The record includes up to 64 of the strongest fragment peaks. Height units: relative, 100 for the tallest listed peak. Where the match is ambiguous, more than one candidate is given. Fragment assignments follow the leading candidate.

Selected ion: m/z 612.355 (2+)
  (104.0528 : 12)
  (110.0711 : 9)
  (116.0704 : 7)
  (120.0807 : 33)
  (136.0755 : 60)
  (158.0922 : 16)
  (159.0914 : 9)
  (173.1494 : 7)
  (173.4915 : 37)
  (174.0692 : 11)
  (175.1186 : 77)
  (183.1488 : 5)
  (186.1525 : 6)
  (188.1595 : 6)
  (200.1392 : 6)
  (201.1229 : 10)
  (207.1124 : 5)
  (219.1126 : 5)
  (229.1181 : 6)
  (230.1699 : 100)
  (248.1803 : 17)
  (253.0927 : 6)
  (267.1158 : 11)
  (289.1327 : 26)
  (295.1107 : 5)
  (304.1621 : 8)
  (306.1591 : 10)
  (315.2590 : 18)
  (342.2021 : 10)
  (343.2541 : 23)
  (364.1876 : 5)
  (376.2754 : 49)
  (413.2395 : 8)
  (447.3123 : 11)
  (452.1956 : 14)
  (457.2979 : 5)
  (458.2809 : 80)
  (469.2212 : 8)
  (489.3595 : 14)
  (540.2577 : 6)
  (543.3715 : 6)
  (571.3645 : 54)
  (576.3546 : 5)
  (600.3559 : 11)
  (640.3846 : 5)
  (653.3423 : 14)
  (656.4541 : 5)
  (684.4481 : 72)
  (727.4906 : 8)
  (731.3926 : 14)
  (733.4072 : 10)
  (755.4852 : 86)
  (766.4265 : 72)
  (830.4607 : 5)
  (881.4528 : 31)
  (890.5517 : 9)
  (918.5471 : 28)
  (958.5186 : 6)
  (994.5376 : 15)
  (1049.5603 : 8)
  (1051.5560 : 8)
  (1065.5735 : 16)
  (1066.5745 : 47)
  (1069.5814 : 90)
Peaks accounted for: 175.1186 is y1 +R, 306.1591 is y2 +M, 469.2212 is y3 +Y, 540.2577 is y4 +A, 653.3423 is y5 +L, 766.4265 is y6 +I, 881.4528 is y7 +D, 343.2541 is b1 +[TMT6plex]-L, 458.2809 is b2 +D, 571.3645 is b3 +I, 684.4481 is b4 +L, 755.4852 is b5 +A, 918.5471 is b6 +Y, 158.0922 is y1-17, 289.1327 is y2-17, 452.1956 is y3-17, 315.2590 is a1, 543.3715 is a3, 656.4541 is a4, 727.4906 is a5, 890.5517 is a6, 201.1229 is int. DI-28, 229.1181 is int. DI, 267.1158 is int. YM-28, 295.1107 is int. YM, 342.2021 is int. DIL, 413.2395 is int. DILA, 104.0528 is Imm-M, 136.0755 is Imm-Y, 230.1699 is intact tag
Proposed sequence: [TMT6plex]-LDILAYMR 99%
PTMs: a TMT 6/10/11-plex tag on the N-terminus | Formula: C53[13C]4H95N12[15N]O14S | Share of listed intensity explained: 64% | Bond coverage: 7 of 7 | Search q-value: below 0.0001 | Observed mass: 1222.695 Da

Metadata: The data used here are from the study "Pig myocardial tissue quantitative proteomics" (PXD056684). Biological source: Sus scrofa domesticus. Sample conditions: strain: Large White; material: myocardial tissue. Protein digestion was performed with trypsin. MS instrument: Orbitrap Fusion | fragmentation: HCD.